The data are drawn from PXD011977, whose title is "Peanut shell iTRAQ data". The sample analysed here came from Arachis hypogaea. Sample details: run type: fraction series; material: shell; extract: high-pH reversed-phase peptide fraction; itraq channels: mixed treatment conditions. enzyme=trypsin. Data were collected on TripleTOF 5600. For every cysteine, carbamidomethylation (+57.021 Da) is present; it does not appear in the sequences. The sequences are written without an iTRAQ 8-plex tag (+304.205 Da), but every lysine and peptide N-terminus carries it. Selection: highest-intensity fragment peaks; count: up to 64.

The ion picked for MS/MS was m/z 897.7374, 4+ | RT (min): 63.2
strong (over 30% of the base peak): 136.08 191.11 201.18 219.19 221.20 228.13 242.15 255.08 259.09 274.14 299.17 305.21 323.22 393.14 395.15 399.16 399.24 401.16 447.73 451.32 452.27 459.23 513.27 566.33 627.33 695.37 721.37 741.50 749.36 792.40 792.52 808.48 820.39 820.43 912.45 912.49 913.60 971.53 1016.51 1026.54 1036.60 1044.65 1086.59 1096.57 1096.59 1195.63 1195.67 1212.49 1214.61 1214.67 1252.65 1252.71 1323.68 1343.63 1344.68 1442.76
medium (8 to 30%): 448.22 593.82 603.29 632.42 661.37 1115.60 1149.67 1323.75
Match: FGGMGTGLAVGALAGAVGGIALVEGADYLEDK (confidence 0.90)
Modified residues: only the fixed ones; Precursor error: +1.1 ppm; Intensity explained: 27%; Cleavages seen: 11 of 31; Source protein: C2 domain-containing protein (Ahy_A05g021939, A0A445CZ41); Location: 236-267; Neutral mass: 3586.920 Da
Explained peaks:
* 1096.57 = b9
* 808.48 = y4
* 451.32 = y1
* 1252.65 = b11
* 566.33 = b3
* 136.08 = immonium Y
* 695.37 = y3
* 1195.63 = b10
* 305.21 = intact tag
* 912.45 = b7
* 228.13 = int(AVG)
* 1214.61 = y8
* 971.53 = y5
* 1323.68 = b12